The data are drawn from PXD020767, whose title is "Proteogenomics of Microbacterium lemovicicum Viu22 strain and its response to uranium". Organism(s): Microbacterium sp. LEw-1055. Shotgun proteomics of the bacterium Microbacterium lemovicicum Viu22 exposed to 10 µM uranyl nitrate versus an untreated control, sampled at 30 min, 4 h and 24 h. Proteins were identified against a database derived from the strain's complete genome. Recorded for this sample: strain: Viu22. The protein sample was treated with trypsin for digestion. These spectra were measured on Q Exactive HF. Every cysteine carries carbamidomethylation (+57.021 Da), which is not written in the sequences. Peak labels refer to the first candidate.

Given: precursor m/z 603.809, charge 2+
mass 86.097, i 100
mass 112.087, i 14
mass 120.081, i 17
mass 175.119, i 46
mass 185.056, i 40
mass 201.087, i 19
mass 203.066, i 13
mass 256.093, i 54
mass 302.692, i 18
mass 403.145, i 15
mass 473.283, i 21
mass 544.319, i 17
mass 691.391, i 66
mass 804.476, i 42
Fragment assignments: {"Imm-L/I": 86.10, "y7": 691.39, "b3-H2O": 256.09, "y1": 175.12, "y8": 804.48, "b2-H2O": 185.06, "y5": 473.28, "int AE": 201.09, "Imm-F": 120.08, "y6": 544.32, "b4": 403.15, "Imm-R-NH3": 112.09, "b2": 203.07}
Candidates:
* DSAEIFAGAGLR: 75%
* DSAELFAGAGLR: 20%
Measured neutral mass: 1205.603 Da